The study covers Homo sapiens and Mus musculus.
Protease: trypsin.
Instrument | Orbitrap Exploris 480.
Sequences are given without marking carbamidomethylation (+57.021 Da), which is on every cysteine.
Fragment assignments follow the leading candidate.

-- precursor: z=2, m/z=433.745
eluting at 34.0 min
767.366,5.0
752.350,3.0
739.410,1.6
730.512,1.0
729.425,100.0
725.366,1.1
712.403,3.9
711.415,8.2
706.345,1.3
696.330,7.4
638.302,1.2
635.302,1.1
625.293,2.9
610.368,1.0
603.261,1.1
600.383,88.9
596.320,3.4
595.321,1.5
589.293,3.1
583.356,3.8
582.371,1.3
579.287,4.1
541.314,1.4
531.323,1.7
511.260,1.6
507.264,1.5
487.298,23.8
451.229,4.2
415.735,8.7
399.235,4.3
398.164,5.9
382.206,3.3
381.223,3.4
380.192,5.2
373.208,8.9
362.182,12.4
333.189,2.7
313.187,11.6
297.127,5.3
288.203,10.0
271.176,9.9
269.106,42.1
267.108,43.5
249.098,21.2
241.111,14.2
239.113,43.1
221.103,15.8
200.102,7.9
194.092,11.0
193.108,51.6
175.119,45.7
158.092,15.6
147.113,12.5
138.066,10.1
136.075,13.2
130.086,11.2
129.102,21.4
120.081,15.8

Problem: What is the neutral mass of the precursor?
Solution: Evaluating 2 × (m/z − 1.00728) gives 865.475 Da.

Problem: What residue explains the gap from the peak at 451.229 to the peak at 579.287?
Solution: The spacing of 128.058 matches glutamine (Q), whose residue mass is 128.059.

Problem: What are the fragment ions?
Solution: 175.119 y(1); 288.203 y(2); 487.298 y(4); 600.383 y(5); 729.425 y(6); 267.108 b(2); 380.192 b(3); 451.229 b(4); 579.287 b(5); 158.092 y(1)-NH3; 271.176 y(2)-NH3; 399.235 y(3)-NH3; 583.356 y(5)-NH3; 711.415 y(6)-H2O; 712.403 y(6)-NH3; 249.098 b(2)-H2O; 362.182 b(3)-H2O; 239.113 a(2); 200.102 internal-AQ; 313.187 internal-LAQ

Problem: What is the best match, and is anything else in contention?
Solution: HELAQLR, probability 0.99

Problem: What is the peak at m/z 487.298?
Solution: m/z 487.298 is identified as y(4), representing the last 4 residues (AQLR), charge 1+.

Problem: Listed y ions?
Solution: y1, y2, y4, y5 and y6.

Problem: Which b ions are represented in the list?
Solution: b2, b3, b4 and b5.